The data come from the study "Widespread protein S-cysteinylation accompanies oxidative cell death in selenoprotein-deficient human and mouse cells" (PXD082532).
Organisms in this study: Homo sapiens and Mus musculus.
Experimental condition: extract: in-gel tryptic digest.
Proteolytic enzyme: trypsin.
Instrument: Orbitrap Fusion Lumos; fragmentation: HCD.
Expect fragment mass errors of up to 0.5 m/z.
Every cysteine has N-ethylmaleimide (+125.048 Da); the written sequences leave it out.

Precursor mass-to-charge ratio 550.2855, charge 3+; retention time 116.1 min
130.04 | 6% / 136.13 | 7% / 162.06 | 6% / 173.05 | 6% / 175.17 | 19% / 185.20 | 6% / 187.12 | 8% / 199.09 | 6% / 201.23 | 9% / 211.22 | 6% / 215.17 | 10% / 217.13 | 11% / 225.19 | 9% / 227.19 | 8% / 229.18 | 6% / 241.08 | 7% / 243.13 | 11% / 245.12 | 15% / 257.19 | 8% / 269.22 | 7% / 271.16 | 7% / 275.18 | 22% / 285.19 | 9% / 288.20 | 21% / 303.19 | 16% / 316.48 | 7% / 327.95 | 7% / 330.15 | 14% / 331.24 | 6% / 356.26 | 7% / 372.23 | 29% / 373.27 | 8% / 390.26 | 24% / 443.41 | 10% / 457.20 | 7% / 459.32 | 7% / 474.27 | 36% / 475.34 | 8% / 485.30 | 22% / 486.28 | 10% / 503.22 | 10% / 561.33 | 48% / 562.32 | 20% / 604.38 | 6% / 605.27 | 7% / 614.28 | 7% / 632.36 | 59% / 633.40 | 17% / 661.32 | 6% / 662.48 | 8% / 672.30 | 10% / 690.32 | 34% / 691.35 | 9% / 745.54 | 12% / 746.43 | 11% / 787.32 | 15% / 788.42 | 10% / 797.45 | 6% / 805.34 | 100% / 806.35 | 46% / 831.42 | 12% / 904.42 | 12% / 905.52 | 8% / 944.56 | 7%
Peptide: [Acetyl]-LFSLELVDESGEIR
Conf.: 85%
Competing matches: something unlisted (prob. 15%)
Mods: acetylation on the N-terminus
Calculated mass: 1647.8356 Da
Matched intensity: 67%
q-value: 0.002
Residues whose order the peaks leave open: L1-F2, G11-E12
Ions assigned: 805.34 [y7] | 632.36 [b5] | 561.33 [y5] | 806.35 [y7 M+1] | 474.27 [y4] | 690.32 [y6] | 372.23 [b3-H2O] | 390.26 [b3] | 275.18 [a2] | 485.30 [b4-H2O] | 288.20 [y2] | 562.32 [y5 M+1] | 175.17 [y1] | 633.40 [b5 M+1] | 303.19 [b2] | 745.54 [b6] | 904.42 [y8] | 503.22 [b4] | 672.30 [y6-H2O or b12-H2O²⁺] | 691.35 [y6 M+1] | 285.19 [b2-H2O] | 905.52 [y8 M+1] | 373.27 [b3-H2O M+1] | 457.20 [y4-NH3] | 614.28 [b5-H2O] | 271.16 [y2-NH3] | 604.38 [a5]